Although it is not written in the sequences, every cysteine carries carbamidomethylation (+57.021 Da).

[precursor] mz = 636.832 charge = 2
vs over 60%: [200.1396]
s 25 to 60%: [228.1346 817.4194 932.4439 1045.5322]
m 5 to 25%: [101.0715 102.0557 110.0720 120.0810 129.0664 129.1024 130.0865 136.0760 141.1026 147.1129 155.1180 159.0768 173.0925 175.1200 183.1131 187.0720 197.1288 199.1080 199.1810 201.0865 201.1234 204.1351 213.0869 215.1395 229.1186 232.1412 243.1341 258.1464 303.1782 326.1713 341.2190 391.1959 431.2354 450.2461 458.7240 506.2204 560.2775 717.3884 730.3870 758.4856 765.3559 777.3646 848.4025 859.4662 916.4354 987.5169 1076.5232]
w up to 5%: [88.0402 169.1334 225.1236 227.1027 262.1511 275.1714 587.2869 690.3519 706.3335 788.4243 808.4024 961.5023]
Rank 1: NLIDSGIEQGAR - 99%
Modifications: none
Elemental formula: C52H89N17O20
Theoretical neutral mass: 1271.6470 Da
Protein: Aldehyde dehydrogenase (Pden_3228, A1B715)
Residues: 355-366
Taxon: Paracoccus denitrificans
Annotation: a2 (200.1396) | b2 (228.1346) | y9 (932.4439) | y10 (1045.5322) | y8 (817.4194) | E immonium (102.0557) | b3 (341.2190) | y1 (175.1200) | int. SGI (258.1464) | y7 (730.3870) | int. IE (243.1341) | int. IE-CO (215.1395) | Q immonium (101.0715) | int. ID-CO (201.1234) | y3 (303.1782) | int. ID (229.1186) | y5 (560.2775) | y4 (431.2354) | int. GA (129.0664) | int. IE-H2O (225.1236) | D immonium (88.0402)
Probably mixed in: VPDLAAQMGNTR [z=2] - b2 (197.1288) | y6 (706.3335) | y7 (777.3646) | y8 (848.4025) | y10 (1076.5232)

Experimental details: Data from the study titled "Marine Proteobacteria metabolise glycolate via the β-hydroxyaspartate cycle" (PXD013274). This one is from Paracoccus denitrificans PD1222. Mid-exponential cells in minimal medium with succinate or glycolate; SDS lysis with heat and sonication, TCEP reduction, iodoacetamide alkylation, SP3 cleanup, trypsin digestion, C18 desalting; LC-MS/MS on Q Exactive. Recorded for this sample: strain: PD1222; material: cells; time: mid-exponential phase; extract: SDS lysate, tryptic peptides (SP3). The digestion used trypsin. Instrument | Q Exactive.